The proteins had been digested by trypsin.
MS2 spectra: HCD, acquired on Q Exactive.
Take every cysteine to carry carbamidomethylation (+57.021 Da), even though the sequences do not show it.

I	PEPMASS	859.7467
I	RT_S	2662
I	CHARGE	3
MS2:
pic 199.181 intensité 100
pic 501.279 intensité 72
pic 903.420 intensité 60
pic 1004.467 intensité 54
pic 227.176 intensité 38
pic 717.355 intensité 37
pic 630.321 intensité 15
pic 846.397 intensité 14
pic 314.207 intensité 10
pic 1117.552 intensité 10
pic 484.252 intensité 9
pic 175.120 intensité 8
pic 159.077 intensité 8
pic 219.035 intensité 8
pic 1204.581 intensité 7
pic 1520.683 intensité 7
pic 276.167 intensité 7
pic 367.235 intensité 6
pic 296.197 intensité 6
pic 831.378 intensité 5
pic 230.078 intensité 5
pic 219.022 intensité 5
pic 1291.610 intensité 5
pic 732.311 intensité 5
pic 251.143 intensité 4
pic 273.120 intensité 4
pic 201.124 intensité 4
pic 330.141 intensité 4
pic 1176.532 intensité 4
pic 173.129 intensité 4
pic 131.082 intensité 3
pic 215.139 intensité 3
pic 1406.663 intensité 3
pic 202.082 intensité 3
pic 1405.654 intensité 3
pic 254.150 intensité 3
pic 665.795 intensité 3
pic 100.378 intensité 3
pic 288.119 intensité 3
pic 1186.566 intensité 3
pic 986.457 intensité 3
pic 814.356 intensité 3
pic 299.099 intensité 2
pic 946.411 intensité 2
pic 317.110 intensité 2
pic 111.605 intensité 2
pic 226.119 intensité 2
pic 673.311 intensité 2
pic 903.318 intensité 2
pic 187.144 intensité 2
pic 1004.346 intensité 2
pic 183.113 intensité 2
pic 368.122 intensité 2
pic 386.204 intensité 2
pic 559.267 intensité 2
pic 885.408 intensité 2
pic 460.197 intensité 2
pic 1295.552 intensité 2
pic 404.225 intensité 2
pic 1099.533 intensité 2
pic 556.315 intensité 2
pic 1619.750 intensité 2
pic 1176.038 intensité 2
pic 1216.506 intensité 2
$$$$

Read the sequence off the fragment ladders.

The uncharged mass of the precursor at m/z 859.7467 (3+) is 2576.218 Da.

The y series goes from the C-terminus, and its starting value is water plus a proton (19.018):
y1 175.120: +156.102 = R
y2 276.167: +101.047 = T
y3 404.225: +128.058 = Q
y4 501.279: +97.054 = P
y5 630.321: +129.042 = E
y6 717.355: +87.034 = S
y7 846.397: +129.042 = E
y8 903.420: +57.023 = G
y9 1004.467: +101.047 = T
y10 1117.552: +113.085 = L/I
y11 1204.581: +87.029 = S
y12 1291.610: +87.029 = S
y13 1405.654: +114.044 = N
y14 1520.683: +115.029 = D
y15 1619.750: +99.067 = V
From the last y ion to the intact peptide (MH+): 957.48 = a gap, not read here

From a start of one proton (1.007), the b ions read from the N-terminal end:
b2 227.176: +226.169 = tentatively L/I + L/I
b3 314.207: +87.031 = S
b ion 556.315: +242.108 = tentatively E + L/I, or N + Q, order unknown

Between the cleavages of b 556.315 and y 1619.750, by the precursor mass: 402.17 = a gap, not read here

Sequence with mass gaps: (226.169 Da)S(242.108 Da)(402.17 Da)VDNSSLTGESEPQTR. I and L are not distinguished.

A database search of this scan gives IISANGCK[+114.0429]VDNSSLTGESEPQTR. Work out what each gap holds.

226.169 Da is II, whose residues add up to 226.168.
242.108 Da is ANG, whose residues add up to 242.102.
402.17 Da is C[+57.0215]K[+114.0429], whose residues add up to 402.169.
The peptide's calculated mass is 2576.214 Da.

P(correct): 99%
Assigned peaks: y1 at 175.120 | y2 at 276.167 | y3 at 404.225 | y4 at 501.279 | y4++ at 251.143 | y5 at 630.321 | y6 at 717.355 | y7 at 846.397 | y8 at 903.420 | y9 at 1004.467 | y10 at 1117.552 | y11 at 1204.581 | y12 at 1291.610 | y13 at 1405.654 | y14 at 1520.683 | y15 at 1619.750 | y21++ at 1176.038 | b2 at 227.176 | b3 at 314.207 | b6 at 556.315 | y4-NH3 at 484.252 | y8-H2O at 885.408 | y9-H2O at 986.457 | y10-H2O at 1099.533 | y11-H2O at 1186.566 | b3-H2O at 296.197 | b4-H2O at 367.235 | a2 at 199.181 | internal-SA-CO at 131.082 | internal-SA at 159.077 | internal-IS-CO at 173.129 | internal-IS-H2O at 183.113 | internal-LT-CO at 187.144 | internal-IS at 201.124 | internal-NS at 202.082 | internal-LT at 215.139 | internal-PQ at 226.119 | internal-DN at 230.078 | internal-SAN at 273.120 | internal-TGE at 288.119 | internal-DNS-H2O at 299.099 | internal-DNS at 317.110 | internal-SANG at 330.141 | internal-ISAN at 386.204 | internal-GCK[+114.0429] at 460.197 | internal-GCK[+114.0429]V at 559.267 | y21++ isotope at 1176.532 | y13 isotope at 1406.663